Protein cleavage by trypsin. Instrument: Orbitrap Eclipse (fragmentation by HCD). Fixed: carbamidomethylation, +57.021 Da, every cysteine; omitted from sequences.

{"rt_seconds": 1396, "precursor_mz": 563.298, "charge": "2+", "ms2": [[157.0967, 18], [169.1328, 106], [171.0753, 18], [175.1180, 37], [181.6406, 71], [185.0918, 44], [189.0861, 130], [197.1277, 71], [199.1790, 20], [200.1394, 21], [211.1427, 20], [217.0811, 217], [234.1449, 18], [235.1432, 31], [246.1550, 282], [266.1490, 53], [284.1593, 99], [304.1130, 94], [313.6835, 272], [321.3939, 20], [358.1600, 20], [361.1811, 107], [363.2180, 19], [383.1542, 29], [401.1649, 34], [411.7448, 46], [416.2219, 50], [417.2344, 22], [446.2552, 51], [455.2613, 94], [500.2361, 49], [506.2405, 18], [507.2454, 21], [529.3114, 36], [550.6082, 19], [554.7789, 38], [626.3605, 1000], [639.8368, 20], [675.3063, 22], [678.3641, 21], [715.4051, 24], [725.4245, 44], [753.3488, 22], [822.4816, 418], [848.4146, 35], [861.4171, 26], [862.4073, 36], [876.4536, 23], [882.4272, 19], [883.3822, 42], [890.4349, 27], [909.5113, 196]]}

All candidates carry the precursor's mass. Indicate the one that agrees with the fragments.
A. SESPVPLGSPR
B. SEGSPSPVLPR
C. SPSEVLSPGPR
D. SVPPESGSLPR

It is A, SESPVPLGSPR.

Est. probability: 99%
Ions assigned: 157.0967 = int(SP-CO), 169.1328 = int(PV-CO), 175.1180 = y1, 185.0918 = int(SP), 189.0861 = a2, 197.1277 = int(PV), 211.1427 = int(PL), 217.0811 = b2, 266.1490 = int(SPV-H2O), 284.1593 = int(SPV), 304.1130 = b3, 313.6835 = y6^2+, 363.2180 = y7^2+, 383.1542 = b4-H2O, 401.1649 = b4, 411.7448 = y8^2+, 416.2219 = y4, 446.2552 = y9-H2O^2+, 455.2613 = y9^2+, 500.2361 = b5, 529.3114 = y5, 554.7789 = p-NH3^2+, 626.3605 = y6, 725.4245 = y7, 822.4816 = y8, 909.5113 = y9